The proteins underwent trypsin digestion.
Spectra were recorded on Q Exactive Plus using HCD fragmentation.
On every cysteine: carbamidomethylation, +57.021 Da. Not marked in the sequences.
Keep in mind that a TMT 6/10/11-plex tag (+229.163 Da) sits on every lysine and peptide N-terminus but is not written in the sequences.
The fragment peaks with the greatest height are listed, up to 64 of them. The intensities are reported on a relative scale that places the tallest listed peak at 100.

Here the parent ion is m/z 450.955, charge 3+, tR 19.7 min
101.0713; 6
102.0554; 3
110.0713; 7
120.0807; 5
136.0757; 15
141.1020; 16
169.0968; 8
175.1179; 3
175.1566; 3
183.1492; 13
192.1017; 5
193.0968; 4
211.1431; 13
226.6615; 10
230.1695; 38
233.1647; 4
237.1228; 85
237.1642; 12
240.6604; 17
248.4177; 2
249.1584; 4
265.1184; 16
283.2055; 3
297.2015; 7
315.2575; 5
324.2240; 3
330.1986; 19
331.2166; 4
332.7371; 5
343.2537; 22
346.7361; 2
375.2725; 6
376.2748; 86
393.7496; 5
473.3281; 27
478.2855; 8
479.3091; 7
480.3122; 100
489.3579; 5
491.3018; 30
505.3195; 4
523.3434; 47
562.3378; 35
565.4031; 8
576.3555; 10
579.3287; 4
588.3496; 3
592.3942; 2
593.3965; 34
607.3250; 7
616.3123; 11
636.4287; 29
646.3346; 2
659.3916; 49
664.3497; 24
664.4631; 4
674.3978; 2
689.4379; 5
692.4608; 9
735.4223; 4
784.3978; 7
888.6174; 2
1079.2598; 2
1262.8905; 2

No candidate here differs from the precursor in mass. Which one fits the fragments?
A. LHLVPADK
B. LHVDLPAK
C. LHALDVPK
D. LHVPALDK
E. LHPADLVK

A, which is LHLVPADK.

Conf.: high, 99%
Peak assignments:
imm(H)	110.0713
int(PA-28)	141.1020
int(PA)	169.0968
cleaved tag	230.1695
b2^2+	240.6604
b3^2+	297.2015
a1	315.2575
y4^2+	330.1986
b1	343.2537
b4^2+	346.7361
y1	376.2748
b2	480.3122
y2	491.3018
y3	562.3378
a3	565.4031
b3	593.3965
y4	659.3916
b4	692.4608